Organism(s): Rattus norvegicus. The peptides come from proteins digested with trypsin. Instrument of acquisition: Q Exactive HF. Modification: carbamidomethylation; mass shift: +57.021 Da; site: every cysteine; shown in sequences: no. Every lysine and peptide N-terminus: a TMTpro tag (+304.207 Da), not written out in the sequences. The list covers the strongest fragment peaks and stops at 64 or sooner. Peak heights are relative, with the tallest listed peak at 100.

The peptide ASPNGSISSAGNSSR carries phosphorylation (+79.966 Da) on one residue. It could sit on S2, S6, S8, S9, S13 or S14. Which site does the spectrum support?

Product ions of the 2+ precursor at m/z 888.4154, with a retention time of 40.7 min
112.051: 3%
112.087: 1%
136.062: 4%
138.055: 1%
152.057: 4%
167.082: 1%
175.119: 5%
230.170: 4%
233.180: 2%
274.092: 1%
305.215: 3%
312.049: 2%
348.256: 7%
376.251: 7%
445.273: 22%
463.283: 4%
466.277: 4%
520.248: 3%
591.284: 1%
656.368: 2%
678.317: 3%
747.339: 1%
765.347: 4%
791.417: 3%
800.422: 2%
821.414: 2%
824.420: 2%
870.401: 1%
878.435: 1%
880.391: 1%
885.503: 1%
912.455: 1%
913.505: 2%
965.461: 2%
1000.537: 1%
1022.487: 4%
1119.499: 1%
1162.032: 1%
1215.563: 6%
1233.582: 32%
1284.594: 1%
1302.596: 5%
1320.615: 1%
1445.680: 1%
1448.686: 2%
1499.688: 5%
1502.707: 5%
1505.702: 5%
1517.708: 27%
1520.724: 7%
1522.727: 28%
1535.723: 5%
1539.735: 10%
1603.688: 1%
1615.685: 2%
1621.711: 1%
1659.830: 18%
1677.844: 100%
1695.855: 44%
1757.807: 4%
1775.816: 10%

The assignment to S2 agrees with y10 at 965.461, y11 at 1022.487 and y13 at 1233.582, while the assignment to S6 does not. The fragment evidence, y8 at 765.347, y11 at 1022.487 and y13 at 1233.582, agrees with S2 but not with S8. The modification must be on S2, not on S9, to fit y8 at 765.347, y11 at 1022.487 and y13 at 1233.582. S2 carries the modification: AS[Phospho]PNGSISSAGNSSR.

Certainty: 99%
Peak assignments: y1 (175.12), y5 (520.25), y6 (591.28), y7 (678.32), y8 (765.35), y9 (878.44), y10 (965.46), y11 (1022.49), y13 (1233.58), b1 (376.25), y8-H2O (747.34), y12-NH3 (1119.50), y13-H2O (1215.56), y14-H3PO4 (1302.60), b2-H3PO4 (445.27), b4-H3PO4 (656.37), b6-H3PO4 (800.42), b6-H2O (880.39), b7-H3PO4 (913.51), b8-H3PO4 (1000.54), a1 (348.26), p (1775.82), R-NH3 immonium (112.09), cleaved tag (305.22)